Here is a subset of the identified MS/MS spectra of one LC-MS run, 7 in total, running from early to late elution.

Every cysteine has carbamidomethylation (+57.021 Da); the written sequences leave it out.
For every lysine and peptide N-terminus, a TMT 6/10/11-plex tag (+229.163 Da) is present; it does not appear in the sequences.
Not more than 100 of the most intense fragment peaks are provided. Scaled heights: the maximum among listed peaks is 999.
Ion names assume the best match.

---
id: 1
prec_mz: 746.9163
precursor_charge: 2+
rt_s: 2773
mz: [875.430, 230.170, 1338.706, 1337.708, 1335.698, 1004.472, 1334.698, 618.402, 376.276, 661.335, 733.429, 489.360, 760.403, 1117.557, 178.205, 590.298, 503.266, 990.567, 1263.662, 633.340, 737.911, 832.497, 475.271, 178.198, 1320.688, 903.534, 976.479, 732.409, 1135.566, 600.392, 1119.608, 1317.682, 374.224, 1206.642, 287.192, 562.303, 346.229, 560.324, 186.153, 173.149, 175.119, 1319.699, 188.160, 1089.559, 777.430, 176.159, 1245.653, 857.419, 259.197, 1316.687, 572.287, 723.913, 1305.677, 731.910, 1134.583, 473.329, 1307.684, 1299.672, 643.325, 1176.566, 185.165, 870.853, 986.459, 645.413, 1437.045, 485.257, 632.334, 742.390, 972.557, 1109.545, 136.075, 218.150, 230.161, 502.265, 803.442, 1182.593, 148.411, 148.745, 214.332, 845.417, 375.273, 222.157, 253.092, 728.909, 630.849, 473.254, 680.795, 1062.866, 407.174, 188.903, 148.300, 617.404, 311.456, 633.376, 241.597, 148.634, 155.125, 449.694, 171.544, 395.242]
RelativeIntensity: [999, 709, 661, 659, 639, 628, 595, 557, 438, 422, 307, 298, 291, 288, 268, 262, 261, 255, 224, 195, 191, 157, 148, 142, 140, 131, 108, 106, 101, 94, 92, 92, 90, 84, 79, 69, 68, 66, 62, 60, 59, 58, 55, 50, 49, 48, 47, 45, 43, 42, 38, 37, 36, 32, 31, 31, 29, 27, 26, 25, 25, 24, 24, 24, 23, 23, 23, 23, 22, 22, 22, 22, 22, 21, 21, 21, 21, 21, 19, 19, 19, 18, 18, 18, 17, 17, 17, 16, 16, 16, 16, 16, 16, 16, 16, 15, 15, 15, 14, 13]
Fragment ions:
ion	m/z
cleaved tag	230.170
a1	259.197
b1	287.192
a2	346.229
b2	374.224
y1	376.276
a3	475.271
b3-H2O	485.257
y2	489.360
b3	503.266
a4	562.303
b4-H2O	572.287
b4	590.298
y3-H2O	600.392
y3	618.402
a5	633.340
b5-H2O	643.325
b5	661.335
a6	732.409
y4	733.429
precursor-H2O++	737.911
b6-H2O	742.390
b6	760.403
y5	832.497
b7-H2O	857.419
b7	875.430
y6	903.534
y7-H2O	972.557
a8	976.479
b8-H2O	986.459
y7	990.567
b8	1004.472
a9	1089.559
b9	1117.557
y8	1119.608
y9	1206.642
Proposed peptide: GSESAVDELK, 0.99
Modified residues: only the fixed ones
Formula: C58[13C]8H111N13[15N]2O23
Protein's organism: Mus musculus
Residues whose order the peaks leave open: none

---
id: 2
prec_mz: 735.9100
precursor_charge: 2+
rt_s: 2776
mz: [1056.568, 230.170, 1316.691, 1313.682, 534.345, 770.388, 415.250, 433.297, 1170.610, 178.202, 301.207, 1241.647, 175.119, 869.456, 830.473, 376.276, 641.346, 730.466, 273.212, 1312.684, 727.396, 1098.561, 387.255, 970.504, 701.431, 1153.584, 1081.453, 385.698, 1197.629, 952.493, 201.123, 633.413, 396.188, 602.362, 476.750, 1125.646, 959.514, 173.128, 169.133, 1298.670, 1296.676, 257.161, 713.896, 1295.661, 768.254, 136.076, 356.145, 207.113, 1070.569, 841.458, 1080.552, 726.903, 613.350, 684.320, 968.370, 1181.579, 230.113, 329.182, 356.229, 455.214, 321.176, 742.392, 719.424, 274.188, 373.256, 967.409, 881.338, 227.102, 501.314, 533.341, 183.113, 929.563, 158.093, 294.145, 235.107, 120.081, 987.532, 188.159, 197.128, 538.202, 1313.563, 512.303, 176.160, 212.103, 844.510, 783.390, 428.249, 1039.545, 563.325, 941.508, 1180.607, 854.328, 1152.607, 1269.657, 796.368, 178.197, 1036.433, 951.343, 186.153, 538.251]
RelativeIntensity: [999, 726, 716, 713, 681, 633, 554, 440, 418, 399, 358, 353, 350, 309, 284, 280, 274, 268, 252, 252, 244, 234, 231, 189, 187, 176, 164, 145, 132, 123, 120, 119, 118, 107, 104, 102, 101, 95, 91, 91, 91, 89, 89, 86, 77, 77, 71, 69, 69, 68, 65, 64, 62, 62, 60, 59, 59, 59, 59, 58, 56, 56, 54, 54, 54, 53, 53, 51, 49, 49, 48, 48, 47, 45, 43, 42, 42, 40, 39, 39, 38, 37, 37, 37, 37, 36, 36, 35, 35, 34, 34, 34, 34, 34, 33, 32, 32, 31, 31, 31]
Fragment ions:
ion	m/z
y1-NH3	158.093
internal-VT-CO	173.128
y1	175.119
internal-VT-H2O	183.113
internal-VT	201.123
internal-NP	212.103
internal-PE	227.102
internal-TQ	230.113
cleaved tag	230.170
y2-NH3	257.161
a1	273.212
y2	274.188
b1	301.207
internal-VTQ	329.182
internal-PEE	356.145
y3-NH3	356.229
y3	373.256
a2	387.255
b2	415.250
internal-VTQV	428.249
internal-PEEV	455.214
y4	501.314
b3	512.303
y5	602.362
a4	613.350
b4	641.346
internal-PEEVTQ	684.320
y6	701.431
precursor-H2O++	726.903
precursor-NH3++	727.396
a5	742.392
b5	770.388
y7	830.473
a6	841.458
b6	869.456
y8-H2O	941.508
b7-H2O	952.493
y8	959.514
b7	970.504
y9-NH3	1039.545
y9	1056.568
a8	1070.569
b8-H2O	1080.552
b8	1098.561
y10-H2O	1152.607
y10-NH3	1153.584
y10	1170.610
b9-NH3	1180.607
b9	1197.629
Proposed peptide: ANPEEVTQVVR, 0.99
Modified residues: only the fixed ones
Formula: C60[13C]4H108N17[15N]O21
Protein's organism: Mus musculus
Residues whose order the peaks leave open: none

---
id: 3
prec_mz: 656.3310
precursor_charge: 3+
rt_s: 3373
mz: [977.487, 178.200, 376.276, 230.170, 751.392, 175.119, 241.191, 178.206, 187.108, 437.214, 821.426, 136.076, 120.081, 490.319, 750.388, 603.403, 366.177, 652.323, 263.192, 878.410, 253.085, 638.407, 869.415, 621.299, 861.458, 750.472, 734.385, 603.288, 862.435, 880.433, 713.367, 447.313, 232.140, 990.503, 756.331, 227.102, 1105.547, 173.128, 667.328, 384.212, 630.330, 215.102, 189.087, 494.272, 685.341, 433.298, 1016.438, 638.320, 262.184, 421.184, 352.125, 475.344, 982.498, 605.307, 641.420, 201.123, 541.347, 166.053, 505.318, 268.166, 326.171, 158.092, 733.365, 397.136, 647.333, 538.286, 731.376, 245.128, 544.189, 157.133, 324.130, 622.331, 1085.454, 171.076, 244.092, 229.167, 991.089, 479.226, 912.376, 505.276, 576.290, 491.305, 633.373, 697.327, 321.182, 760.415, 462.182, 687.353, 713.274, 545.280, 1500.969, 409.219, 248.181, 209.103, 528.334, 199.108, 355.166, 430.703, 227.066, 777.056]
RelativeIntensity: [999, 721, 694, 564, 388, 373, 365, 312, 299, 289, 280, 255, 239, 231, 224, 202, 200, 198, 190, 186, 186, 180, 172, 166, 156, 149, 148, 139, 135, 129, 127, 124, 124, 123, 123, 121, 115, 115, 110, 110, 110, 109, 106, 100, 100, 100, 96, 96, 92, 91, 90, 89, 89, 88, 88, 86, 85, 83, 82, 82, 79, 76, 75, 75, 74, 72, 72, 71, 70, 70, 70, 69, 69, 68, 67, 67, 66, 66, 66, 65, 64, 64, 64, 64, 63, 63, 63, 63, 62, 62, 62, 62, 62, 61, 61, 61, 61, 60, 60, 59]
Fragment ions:
ion	m/z
y1-NH3	158.092
y1	175.119
cleaved tag	230.170
y4	576.290
b4	630.330
y5	647.333
b5-H2O	713.367
b5	731.376
y6	760.415
y7	861.458
b6	878.410
b7	977.487
y8	990.503
Proposed peptide: GVEDTM[+15.9949]VETIALCQR, 0.99
Modified residues: oxidation on M6
Formula: C78[13C]4H140N21[15N]O29S2
Protein's organism: Mus musculus
Residues whose order the peaks leave open: G1-D4, L12-Q14

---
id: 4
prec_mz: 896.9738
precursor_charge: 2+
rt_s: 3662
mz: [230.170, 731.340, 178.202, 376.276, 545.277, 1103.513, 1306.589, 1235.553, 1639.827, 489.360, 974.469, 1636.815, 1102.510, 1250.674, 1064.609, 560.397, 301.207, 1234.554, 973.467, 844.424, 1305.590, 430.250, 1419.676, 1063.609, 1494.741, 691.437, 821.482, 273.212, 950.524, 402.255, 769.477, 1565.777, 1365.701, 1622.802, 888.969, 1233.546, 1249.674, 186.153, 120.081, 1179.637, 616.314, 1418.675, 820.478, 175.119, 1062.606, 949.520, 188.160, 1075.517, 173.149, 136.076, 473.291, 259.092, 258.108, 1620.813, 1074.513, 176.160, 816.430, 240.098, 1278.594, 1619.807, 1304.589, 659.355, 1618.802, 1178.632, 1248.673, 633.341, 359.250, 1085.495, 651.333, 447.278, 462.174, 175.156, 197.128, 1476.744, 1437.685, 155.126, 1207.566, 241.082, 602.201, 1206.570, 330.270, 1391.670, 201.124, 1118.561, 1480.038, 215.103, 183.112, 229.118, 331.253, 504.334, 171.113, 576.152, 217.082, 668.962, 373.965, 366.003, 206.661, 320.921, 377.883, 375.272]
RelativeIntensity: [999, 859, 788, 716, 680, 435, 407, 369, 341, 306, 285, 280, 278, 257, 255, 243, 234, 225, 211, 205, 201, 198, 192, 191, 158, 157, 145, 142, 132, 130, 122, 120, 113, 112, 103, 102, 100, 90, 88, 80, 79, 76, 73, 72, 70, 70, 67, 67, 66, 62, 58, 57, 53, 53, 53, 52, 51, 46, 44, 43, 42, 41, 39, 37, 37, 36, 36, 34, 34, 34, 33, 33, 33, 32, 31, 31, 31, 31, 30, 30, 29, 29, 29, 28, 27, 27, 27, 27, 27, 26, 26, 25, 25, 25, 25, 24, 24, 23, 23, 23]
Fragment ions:
ion	m/z
cleaved tag	230.170
a1	273.212
b1	301.207
y1-NH3	359.250
y1	376.276
a2	402.255
b2	430.250
y2	489.360
b3	545.277
y3	560.397
b4	616.314
y4	691.437
b5	731.340
a6	816.430
y5	820.478
b6	844.424
y6	949.520
b7	973.467
y7	1062.606
a8	1074.513
a8 isotope	1075.517
b8	1102.510
b9	1233.546
y9	1248.673
b10	1304.589
Proposed peptide: AEDADIEEMALK, 0.99
Modified residues: only the fixed ones
Formula: C71[13C]8H131N15[15N]2O27S
Protein's organism: Mus musculus
Residues whose order the peaks leave open: none

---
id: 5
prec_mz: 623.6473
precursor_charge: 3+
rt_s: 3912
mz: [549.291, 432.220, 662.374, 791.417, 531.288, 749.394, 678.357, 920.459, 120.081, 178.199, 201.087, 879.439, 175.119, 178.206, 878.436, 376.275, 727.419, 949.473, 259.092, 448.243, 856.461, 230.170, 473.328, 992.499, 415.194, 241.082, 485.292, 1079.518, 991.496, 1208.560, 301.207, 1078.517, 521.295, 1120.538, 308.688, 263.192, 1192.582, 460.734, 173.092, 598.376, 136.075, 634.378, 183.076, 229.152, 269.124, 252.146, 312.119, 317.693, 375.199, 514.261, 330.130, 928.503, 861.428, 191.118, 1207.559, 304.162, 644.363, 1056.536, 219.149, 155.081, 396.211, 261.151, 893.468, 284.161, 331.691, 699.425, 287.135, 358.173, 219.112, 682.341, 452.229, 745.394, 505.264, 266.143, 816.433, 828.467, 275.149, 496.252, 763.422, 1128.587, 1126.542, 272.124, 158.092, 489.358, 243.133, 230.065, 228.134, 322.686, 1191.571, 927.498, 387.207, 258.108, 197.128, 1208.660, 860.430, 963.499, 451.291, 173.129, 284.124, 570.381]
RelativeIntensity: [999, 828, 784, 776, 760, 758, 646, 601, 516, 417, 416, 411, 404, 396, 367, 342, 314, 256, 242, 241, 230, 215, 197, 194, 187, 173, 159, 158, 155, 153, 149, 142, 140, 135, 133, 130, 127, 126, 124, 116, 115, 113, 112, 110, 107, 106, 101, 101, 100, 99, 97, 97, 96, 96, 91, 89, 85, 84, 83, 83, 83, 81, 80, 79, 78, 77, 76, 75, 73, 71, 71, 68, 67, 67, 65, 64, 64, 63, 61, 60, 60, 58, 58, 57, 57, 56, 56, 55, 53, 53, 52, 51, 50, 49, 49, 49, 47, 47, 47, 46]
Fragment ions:
ion	m/z
F immonium	120.081
y1-NH3	158.092
internal-EA-CO	173.092
y1	175.119
internal-EA-H2O	183.076
internal-AF-CO	191.118
internal-EA	201.087
internal-AF	219.112
internal-VGA	228.134
cleaved tag	230.170
internal-EE-H2O	241.082
internal-LE	243.133
internal-GAE	258.108
internal-EE	259.092
internal-AEA	272.124
y2-NH3	287.135
b1	301.207
y2	304.162
internal-EEA-H2O	312.119
internal-EEA	330.130
y3-NH3	358.173
y3	375.199
y4-NH3	415.194
y4	432.220
b2	448.243
b3-CH4SO	485.292
y5-NH3	514.261
a3	521.295
y5	531.288
b3	549.291
b4-CH4SO	598.376
a4	634.378
b4-H2O	644.363
b4	662.374
y6	678.357
b5-CH4SO	727.419
y7	749.394
a5	763.422
b5	791.417
b6-CH4SO	856.461
y8-H2O	860.430
y8	878.436
y8 isotope	879.439
b6	920.459
b7-CH4SO	927.498
y9	949.473
a7	963.499
b7	991.496
b8-CH4SO	1056.536
y10	1078.517
y10 isotope	1079.518
b8	1120.538
b9	1191.571
y11	1207.559
Proposed peptide: AM[+15.9949]TLEEAEAFVGAER, 0.99
Modified residues: oxidation on M2
Formula: C77[13C]4H130N19[15N]O28S
Residues whose order the peaks leave open: none

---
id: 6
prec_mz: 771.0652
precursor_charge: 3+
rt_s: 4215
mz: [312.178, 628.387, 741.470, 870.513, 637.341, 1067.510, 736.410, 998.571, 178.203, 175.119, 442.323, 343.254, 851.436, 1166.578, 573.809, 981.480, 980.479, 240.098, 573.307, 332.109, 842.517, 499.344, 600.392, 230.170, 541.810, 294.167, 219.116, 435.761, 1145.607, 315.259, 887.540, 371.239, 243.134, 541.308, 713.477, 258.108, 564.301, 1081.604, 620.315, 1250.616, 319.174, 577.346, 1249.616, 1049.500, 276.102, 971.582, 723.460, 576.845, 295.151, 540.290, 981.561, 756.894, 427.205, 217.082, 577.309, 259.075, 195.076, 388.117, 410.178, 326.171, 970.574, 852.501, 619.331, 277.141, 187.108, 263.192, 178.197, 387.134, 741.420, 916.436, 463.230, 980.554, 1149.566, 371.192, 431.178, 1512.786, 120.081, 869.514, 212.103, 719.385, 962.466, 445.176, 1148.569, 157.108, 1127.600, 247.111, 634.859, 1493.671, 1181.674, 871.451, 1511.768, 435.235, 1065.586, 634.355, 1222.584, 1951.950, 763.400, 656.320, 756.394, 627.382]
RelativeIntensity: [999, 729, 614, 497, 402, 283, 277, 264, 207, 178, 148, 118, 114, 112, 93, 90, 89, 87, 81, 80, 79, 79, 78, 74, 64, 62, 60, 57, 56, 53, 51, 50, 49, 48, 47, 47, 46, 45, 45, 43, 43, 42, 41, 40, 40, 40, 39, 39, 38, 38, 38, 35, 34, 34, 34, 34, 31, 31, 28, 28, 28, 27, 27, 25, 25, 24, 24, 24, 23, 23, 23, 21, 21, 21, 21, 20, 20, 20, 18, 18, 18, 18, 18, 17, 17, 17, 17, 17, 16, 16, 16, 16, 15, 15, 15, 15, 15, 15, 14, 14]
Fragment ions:
ion	m/z
y1-H2O	157.108
y1	175.119
internal-VS	187.108
internal-SE	217.082
internal-M[+15.9949]V-CO	219.116
cleaved tag	230.170
internal-EQ-H2O	240.098
internal-EL	243.134
internal-M[+15.9949]V	247.111
internal-EQ	258.108
internal-QM[+15.9949]	276.102
y2-H2O	294.167
y2-NH3	295.151
y2	312.178
a1	315.259
y5++	319.174
internal-PLD	326.171
internal-SED	332.109
b1	343.254
internal-LEQ	371.192
y3-NH3	410.178
y3	427.205
internal-VSED	431.178
b2	442.323
internal-PLDH	463.230
b3	499.344
y4	540.290
a4	600.392
y5-H2O	619.331
y5-NH3	620.315
b4	628.387
y5	637.341
a5	713.477
y6-NH3	719.385
b5-H2O	723.460
y6	736.410
b5	741.470
a6	842.517
y7	851.436
b6-H2O	852.501
b6	870.513
y8-H2O	962.466
a7	970.574
y8	980.479
b7-H2O	980.554
y8 isotope	981.480
b7	998.571
y9-H2O	1049.500
y9	1067.510
b8-CH4SO	1081.604
b8-H2O	1127.600
b8	1145.607
y10-H2O	1148.569
y10-H2O isotope	1149.566
y10	1166.578
y11-CH4SO	1249.616
y11-CH4SO isotope	1250.616
Proposed peptide: IVGELEQM[+15.9949]VSEDVPLDHR, 0.99
Modified residues: oxidation on M8
Formula: C96[13C]4H164N25[15N]O34S
Protein's organism: Mus musculus
Residues whose order the peaks leave open: none

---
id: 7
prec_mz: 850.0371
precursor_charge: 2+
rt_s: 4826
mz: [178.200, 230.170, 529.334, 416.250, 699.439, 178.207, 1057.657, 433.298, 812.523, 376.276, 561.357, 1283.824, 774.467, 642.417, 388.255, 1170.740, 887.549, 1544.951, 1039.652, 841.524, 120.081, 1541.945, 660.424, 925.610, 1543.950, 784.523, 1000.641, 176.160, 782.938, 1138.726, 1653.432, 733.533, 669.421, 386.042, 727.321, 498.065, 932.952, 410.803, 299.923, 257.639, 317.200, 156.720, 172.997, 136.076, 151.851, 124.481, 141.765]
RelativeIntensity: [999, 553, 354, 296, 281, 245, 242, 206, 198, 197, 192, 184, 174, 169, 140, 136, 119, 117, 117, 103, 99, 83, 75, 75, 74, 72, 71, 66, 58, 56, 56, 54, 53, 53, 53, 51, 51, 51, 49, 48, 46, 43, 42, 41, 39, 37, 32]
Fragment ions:
ion	m/z
cleaved tag	230.170
y1	376.276
a1	388.255
b1	416.250
y2	433.298
b2	529.334
y3	561.357
b3	642.417
y4	660.424
b4	699.439
y5	774.467
a5	784.523
b5	812.523
precursor-NH3++	841.524
y6	887.549
b6	925.610
y7	1000.641
b7	1039.652
y8	1057.657
b8	1138.726
y9	1170.740
y10	1283.824
Proposed peptide: WLLGLLNVQGK, 0.99
Modified residues: only the fixed ones
Formula: C75[13C]8H137N17[15N]2O18
Protein's organism: Mus musculus
Residues whose order the peaks leave open: none

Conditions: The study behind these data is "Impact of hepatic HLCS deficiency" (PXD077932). The sample is from Mus musculus. The sample: run type: fraction series; material: liver; genotype: Hlcs floxed; time: 24 h fasted; tmt mix: eGFP-injected control and iCre-injected Hlcs liver knockout; fraction: 22. Cleaved with trypsin. The instrument was Orbitrap Fusion Lumos, and the fragmentation method was HCD.